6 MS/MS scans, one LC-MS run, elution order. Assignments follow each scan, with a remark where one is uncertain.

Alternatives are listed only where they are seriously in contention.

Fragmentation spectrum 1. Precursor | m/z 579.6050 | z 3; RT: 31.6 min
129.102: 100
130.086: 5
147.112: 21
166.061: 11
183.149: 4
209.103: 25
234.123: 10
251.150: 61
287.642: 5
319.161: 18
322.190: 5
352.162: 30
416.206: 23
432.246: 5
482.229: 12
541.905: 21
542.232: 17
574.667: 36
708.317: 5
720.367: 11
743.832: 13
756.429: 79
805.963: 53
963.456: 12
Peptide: LHAHDEAN(deam)QC(cam)KIGDK
Conf.: low
Could also be: LHAHDEANQ(deam)C(cam)KIGDK - very low
Same sequence; the site is what is uncertain.
Protein match: Small ribosomal subunit protein uS17 (rpsQ, Q88QM6); Species: Pseudomonas putida
Interpreted peaks under the best match: y1-H2O 129.10; b2 251.15; b6++ 352.16; y7-NH3++ 416.21; y1 147.11; y3 319.16; y13++ 743.83; y8 963.46; y8++ 482.23; y6 720.37; y1-NH3 130.09; y12++ 708.32; b5++ 287.64; b3 322.19; y4 432.25

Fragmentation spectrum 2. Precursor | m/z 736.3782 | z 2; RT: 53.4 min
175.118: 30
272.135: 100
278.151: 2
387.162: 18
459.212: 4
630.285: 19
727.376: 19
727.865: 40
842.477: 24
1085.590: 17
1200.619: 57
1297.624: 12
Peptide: RN(deam)DKDGIPATVER
Conf.: high
Could also be: n/a
Modified residues: deamidation on N2; Elemental formula: C60H102N20O23; Bond coverage: 4 of 12; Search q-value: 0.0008; Protein match: Large ribosomal subunit protein uL2 (rplB, Q88QN2); Species: Pseudomonas putida
Interpreted peaks: b2 272.14; y11 1200.62; precursor-NH3++ 727.87; y1 175.12; y8 842.48; precursor-H2O++ 727.38; b5 630.29; b3 387.16; y10 1085.59; b12 1297.62

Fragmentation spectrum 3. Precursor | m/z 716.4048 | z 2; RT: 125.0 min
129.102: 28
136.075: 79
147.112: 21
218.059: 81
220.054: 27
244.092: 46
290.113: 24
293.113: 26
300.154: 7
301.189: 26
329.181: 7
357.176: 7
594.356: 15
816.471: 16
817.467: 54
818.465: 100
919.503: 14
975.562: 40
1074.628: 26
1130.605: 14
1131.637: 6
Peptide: AGDIVIIRYEGPK via the M+1 peak
Conf.: high
Could also be: n/a
Modified residues: none; Elemental formula: C65H107N17O19; Bond coverage: 5 of 12; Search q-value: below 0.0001; Protein match: Dihydroxy-acid dehydratase (ilvD, Q88CQ2); Species: Pseudomonas putida
Interpreted peaks: imm Y 136.08; b3 244.09; y8 975.56; y1-H2O 129.10; y9 1074.63; internal YE 293.11; y3 301.19; y1 147.11; y10++ 594.36; b4 357.18; a4 329.18

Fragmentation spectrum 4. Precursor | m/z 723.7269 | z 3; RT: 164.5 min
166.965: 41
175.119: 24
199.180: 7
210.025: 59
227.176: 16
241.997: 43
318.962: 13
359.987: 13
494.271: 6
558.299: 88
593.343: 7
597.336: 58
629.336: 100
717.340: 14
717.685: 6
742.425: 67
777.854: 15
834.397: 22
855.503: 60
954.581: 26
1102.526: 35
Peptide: GSHIVVSSYN(deam)GIVLLAGQTPR
Conf.: high
Could also be: n/a
Modified residues: deamidation on N10; Elemental formula: C96H157N27O30; Bond coverage: 9 of 20; Protein match: Lipoprotein (PP_1322, Q88N90); Species: Pseudomonas putida
Interpreted peaks: y6 629.34; y5 558.30; y7 742.43; y8 855.50; b11 1102.53; y9 954.58; y1 175.12; internal LL 227.18; internal LL-CO 199.18; b6 593.34; b5 494.27

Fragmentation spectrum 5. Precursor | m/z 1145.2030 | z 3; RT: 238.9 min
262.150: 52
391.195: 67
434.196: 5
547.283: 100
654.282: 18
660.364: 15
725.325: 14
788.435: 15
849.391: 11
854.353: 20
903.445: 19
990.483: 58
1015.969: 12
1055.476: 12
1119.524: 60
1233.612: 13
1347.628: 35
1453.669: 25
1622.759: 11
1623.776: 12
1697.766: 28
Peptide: TDIGLTSLFGSTPNTNN(deam)PFGGGDLSLEAGYSGDR via the M+2 peak
Conf.: very low
Could also be: TDIGLTSLFGSTPN(deam)TNNPFGGGDLSLEAGYSGDR via the M+2 peak - very low; TDIGLTSLFGSTPNTN(deam)NPFGGGDLSLEAGYSGDR via the M+2 peak - very low; TDIGLTSLFGSTPNTNNPFGGGDLSLEAGYSGDR via the M+3 peak - very low
Deamidation and a 13C precursor both add about 1 Da.
Interpreted peaks under the best match: y17 1697.77; y15 1453.67; y8 854.35; y6 654.28; y7 725.33; y17++ 849.39; y4 434.20

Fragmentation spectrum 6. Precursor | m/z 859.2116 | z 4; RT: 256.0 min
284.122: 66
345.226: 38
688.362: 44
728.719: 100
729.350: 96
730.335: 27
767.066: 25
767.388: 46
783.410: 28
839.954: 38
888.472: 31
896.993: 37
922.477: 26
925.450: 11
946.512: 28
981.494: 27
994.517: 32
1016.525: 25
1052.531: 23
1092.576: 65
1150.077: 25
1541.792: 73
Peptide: HYWELPVKEGNVILLVPADLEQSLDLDGLR via the M+2 peak
Conf.: high
Could also be: n/a
Modified residues: none; Elemental formula: C157H247N39O47; Bond coverage: 8 of 29; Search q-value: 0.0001; Protein match: Spermidine synthase (PP_1867, Q88LR2); Species: Pseudomonas putida
Interpreted peaks: y14 1541.79; internal PAD 284.12; y6 688.36; y3 345.23; b14++ 839.95; y8 888.47; b13++ 783.41; y9 1016.53; b7 925.45

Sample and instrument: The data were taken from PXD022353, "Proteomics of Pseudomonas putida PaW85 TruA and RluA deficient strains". The sample analysed here came from Pseudomonas putida KT2440. Experimental condition: strain: PaW85 (KT2440 isogenic); material: whole cells; genotype: truA deletion; medium: M9 glucose + casamino acids; time: mid-log phase. Proteins were digested with trypsin. Instrument = LTQ Orbitrap XL.